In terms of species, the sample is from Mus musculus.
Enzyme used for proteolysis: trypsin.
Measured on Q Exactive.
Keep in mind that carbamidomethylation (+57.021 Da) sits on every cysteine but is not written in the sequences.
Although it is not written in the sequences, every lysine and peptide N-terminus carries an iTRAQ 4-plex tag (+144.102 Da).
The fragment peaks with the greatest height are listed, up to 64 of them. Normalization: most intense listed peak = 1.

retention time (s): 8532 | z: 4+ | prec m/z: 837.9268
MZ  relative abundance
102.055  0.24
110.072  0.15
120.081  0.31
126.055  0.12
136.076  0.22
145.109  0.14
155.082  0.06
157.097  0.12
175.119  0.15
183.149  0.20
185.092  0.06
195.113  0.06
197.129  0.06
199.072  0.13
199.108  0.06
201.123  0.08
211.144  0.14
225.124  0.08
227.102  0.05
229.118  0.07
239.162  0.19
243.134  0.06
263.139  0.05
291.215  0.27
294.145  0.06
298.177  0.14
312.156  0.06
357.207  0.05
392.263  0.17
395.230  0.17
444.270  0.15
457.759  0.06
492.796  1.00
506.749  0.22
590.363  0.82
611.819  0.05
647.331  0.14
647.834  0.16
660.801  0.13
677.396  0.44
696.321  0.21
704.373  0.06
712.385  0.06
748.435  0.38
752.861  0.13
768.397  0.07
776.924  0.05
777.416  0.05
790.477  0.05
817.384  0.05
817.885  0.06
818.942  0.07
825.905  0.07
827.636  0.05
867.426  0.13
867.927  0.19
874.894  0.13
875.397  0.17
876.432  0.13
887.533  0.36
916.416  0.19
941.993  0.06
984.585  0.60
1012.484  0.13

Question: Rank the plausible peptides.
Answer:
  HQVRT(ph)PS(ph)PLALEDTVELSSPPLSPTTK [0.99]

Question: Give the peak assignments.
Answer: 102.055 = Imm-E | 110.072 = Imm-H | 145.109 = whole tag | 157.097 = internal SP-CO | 183.149 = internal PL-CO | 185.092 = internal SP | 195.113 = internal PP | 199.108 = internal PT | 201.123 = internal TV | 211.144 = internal PL | 225.124 = internal LE-H2O | 229.118 = internal VE | 243.134 = internal LE | 291.215 = y1+ | 298.177 = internal PLS | 392.263 = y2+ | 395.230 = internal SPPL | 444.270 = y7++ | 492.796 = y8++ | 506.749 = b7-H3PO4++ | 590.363 = y4+ | 611.819 = b9-H3PO4++ | 647.331 = b10-H3PO4++ | 647.834 = b10-H3PO4++ 13C | 660.801 = b9++ | 677.396 = y5+ | 696.321 = b10++ | 748.435 = b5-H3PO4+ | 752.861 = b11++ | 768.397 = b12-H3PO4++ | 790.477 = y6+ | 817.384 = b12++ | 817.885 = b12++ 13C | 825.905 = b13-H3PO4++ | 874.894 = b13++ | 875.397 = b13++ 13C | 876.432 = b14-H3PO4++ | 887.533 = y7+ | 916.416 = b14-H2O++ | 984.585 = y8+ | 1012.484 = b7-H3PO4+

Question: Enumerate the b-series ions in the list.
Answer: b9, b10, b11, b12 and b13.